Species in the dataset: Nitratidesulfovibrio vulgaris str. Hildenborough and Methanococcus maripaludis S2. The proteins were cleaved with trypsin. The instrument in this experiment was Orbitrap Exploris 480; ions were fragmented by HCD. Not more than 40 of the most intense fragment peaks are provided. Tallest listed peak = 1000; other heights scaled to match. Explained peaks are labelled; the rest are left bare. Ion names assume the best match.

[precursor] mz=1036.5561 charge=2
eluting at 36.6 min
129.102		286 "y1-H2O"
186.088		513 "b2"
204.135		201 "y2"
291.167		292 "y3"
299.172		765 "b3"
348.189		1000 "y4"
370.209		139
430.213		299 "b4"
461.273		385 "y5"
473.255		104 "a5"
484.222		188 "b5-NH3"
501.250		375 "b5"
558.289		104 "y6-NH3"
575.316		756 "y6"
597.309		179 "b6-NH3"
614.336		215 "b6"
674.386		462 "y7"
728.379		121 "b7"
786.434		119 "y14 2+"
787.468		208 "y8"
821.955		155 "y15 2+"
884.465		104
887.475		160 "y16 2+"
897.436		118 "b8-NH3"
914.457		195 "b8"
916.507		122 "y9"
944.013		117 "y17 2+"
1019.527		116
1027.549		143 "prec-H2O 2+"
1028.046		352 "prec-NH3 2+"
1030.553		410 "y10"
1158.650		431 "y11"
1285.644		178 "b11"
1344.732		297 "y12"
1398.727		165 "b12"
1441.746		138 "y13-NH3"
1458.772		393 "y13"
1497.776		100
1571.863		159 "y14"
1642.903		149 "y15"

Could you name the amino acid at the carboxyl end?
Lysine, written K.

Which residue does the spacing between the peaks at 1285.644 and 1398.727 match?
Difference 113.083, in line with leucine or isoleucine (L/I) (residue mass 113.084).

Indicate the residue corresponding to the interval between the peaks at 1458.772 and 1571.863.
Peak-to-peak difference 113.091; matches leucine or isoleucine (L/I), residue mass 113.084.

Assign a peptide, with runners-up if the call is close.
ANLMALNWKNEIVNIGSGK - firm, 99%

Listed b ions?
b2, b3, b4, b5, b6, b7, b8, b11 and b12.

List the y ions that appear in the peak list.
y2, y3, y4, y5, y6, y7, y8, y9, y10, y11, y12, y13, y14, y15, y16 and y17.